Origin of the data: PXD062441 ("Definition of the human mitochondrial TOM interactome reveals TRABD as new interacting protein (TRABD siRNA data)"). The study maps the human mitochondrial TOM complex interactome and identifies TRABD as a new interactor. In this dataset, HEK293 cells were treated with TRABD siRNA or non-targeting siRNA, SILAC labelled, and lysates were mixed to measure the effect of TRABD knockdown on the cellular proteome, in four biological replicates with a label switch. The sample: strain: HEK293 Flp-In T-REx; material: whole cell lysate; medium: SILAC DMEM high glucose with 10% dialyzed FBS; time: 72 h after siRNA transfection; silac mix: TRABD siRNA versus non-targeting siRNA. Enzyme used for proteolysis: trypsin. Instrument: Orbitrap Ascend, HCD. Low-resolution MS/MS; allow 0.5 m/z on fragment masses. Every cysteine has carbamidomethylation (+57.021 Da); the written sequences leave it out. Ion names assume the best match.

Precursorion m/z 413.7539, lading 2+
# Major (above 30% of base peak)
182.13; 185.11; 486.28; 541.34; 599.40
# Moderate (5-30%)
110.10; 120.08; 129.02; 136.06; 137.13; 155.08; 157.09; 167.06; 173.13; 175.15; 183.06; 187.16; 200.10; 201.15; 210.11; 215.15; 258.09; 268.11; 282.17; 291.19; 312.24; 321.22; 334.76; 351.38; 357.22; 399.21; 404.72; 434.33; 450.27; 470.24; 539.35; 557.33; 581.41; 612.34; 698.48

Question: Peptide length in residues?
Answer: 8 residues in total.

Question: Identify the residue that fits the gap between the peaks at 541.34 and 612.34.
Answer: A difference of 71.00 is observed; it matches alanine (A), residue mass 71.04.

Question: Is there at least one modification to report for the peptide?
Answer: Yes. To be listed: a heavy SILAC label on R8.

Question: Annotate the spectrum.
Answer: 541.34 (y5+), 185.11 (y1+), 404.72 (precursor-H2O++), 258.09 (a3+), 187.16 (a2+), 167.06 (y1-H2O+), 612.34 (y6+), 357.22 (b4+), 268.11 (b3-H2O+), 470.24 (y4+), 215.15 (b2+)

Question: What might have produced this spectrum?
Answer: LTAASVVR(+10) [confident, 98%]